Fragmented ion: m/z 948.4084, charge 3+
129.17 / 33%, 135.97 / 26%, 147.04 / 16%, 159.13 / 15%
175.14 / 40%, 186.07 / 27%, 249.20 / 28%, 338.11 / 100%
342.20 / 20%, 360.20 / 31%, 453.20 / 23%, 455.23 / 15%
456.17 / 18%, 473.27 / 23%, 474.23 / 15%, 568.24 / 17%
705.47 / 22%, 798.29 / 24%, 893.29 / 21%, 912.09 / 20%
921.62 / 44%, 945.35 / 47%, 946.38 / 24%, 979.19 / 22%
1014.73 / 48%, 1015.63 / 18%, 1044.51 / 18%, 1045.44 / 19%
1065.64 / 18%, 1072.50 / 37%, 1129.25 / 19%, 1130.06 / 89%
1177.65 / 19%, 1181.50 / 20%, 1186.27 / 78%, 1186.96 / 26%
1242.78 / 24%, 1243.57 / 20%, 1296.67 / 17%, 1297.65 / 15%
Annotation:
  135.97 Imm-Y
  147.04 a2
  159.13 Imm-W
  175.14 y1
  338.11 y2
  360.20 b4
  453.20 y3
  455.23 b5-H2O
  456.17 b5-NH3
  473.27 b5
  568.24 y4
  705.47 y11(2+)
  798.29 y6
  893.29 y14(2+)
  921.62 y15(2+)
  945.35 y7
  946.38 y7 M+1
  1014.73 y16(2+)
  1044.51 y8
  1181.50 y9
  1186.27 y19(2+)
  1186.96 b21-H2O(2+)
  1242.78 y20(2+)
  1296.67 y10
  1297.65 y10 M+1
Candidate peptides:
  SSGQLLDDWGMEDIDHVFTEDDYR | 99%
Elemental formula: C122H175N31O46S | Precursor error: +0.2 ppm | Matched intensity: 65% | Bond coverage: 15 of 23 | Measured neutral mass: 2842.203 Da | Order not shown by the fragments: S1-Q4, L6-D8, M11-D13, T19-E20

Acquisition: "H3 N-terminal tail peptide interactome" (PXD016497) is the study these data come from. The sample material stems from Xenopus laevis. Experimental condition: material: egg extract; extract: biotinylated H3.3 N-terminal tail peptide pull-down, streptavidin beads. Cleavage enzyme: trypsin. Note that the data were acquired on Orbitrap Fusion with HCD fragmentation. MS2 resolution: low (0.5 m/z tolerance).